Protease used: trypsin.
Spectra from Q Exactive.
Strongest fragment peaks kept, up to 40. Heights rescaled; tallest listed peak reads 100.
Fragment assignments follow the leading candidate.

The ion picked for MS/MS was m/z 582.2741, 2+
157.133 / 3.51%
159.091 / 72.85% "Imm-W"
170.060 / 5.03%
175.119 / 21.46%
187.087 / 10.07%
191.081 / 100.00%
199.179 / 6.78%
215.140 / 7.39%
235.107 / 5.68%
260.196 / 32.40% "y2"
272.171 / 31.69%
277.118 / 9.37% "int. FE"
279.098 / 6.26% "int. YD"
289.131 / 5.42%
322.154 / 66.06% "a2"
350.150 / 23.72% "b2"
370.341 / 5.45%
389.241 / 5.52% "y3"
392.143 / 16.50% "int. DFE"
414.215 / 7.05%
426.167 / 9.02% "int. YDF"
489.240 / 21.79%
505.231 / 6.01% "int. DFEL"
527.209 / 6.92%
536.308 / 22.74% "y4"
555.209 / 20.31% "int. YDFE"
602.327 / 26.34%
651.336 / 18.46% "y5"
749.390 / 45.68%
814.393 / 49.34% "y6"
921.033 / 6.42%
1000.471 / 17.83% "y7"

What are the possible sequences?
YWYDFELK, probability 0.99

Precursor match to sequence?
From the calculated m/z, 582.2740, an error of +0.1 ppm follows.